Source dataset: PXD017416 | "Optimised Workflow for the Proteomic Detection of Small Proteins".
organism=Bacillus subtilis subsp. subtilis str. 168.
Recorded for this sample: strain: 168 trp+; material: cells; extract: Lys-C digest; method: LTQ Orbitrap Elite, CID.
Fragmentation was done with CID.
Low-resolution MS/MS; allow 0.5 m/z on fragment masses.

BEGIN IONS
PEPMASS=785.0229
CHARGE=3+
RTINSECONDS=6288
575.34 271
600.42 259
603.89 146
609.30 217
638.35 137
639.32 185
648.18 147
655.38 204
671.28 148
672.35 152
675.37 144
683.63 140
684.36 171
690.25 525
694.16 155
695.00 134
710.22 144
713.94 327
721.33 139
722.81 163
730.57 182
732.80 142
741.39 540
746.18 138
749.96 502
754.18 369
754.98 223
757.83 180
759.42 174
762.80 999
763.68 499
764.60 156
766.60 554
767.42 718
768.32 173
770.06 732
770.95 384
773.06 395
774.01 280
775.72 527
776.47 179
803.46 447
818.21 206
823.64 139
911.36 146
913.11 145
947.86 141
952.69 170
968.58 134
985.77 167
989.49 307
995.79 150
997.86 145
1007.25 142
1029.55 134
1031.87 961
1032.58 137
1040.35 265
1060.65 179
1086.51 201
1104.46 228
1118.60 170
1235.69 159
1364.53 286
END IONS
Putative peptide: (carb)-RTVC(cam)EENATMEWIDGNIGSK (0.75)
Ions assigned: 575.34 [y6] | 690.25 [y7] | 803.46 [y8] | 989.49 [y9] | 1118.60 [y10] | 1104.46 [b9] | 1364.53 [b11] | 775.72 [b12²⁺] | 1031.87 [b17²⁺] | 1060.65 [b18²⁺] | 671.28 [b5-H2O] | 609.30 [b10-H2O²⁺] | 672.35 [y7-H2O or b5-NH3]